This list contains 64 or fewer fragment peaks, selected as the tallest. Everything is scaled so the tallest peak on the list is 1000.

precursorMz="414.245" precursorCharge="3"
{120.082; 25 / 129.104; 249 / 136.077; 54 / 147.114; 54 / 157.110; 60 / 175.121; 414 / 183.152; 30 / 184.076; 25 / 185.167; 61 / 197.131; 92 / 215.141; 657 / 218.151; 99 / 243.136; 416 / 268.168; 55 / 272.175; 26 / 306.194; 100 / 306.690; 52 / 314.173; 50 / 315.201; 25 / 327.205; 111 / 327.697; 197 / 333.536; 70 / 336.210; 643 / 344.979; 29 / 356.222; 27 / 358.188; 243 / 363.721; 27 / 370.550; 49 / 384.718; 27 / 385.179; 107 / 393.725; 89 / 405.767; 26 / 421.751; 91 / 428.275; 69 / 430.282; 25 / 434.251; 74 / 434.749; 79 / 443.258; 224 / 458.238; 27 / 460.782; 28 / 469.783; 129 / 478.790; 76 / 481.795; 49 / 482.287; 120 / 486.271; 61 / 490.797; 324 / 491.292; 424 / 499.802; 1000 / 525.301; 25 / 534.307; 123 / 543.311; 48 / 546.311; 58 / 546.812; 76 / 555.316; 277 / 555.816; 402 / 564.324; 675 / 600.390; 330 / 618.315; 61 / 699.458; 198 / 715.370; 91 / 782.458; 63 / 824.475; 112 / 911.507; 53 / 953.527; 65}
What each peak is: 499.802 (y(8)++) | 564.324 (y(9)++) | 215.141 (a(2)+) | 336.210 (y(5)++) | 491.292 (y(8)-NH3++) | 243.136 (b(2)+) | 175.121 (y(1)+) | 555.816 (y(9)-NH3++) | 490.797 (y(8)-H2O++) | 555.316 (y(9)-H2O++) | 443.258 (y(7)++) | 327.697 (y(5)-NH3++) | 327.205 (y(5)-H2O++) | 393.725 (y(6)++) | 434.749 (y(7)-NH3++) | 434.251 (y(7)-H2O++) | 333.536 (y(8)+++) | 428.275 (y(3)+) | 157.110 (y(1)-H2O+) | 356.222 (b(3)+) | 384.718 (y(6)-H2O++) | 458.238 (internal VDSR) | 525.301 (b(9)-NH3++)
ID: LELVDSRPRR (confident)
PTMs: none
Formula: C52H93N19O16
Calculated mass: 1239.7048 Da
Share of listed intensity explained: 65%
Bond coverage: 7 of 9
Protein: Tumor necrosis factor receptor superfamily member 8 (TNFRSF8, P28908)
Location: 433-442
Stretches of unproven order: S6-R7, P8-R9

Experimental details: Species sampled: Homo sapiens. Protease: trypsin. Fragmentation method: HCD.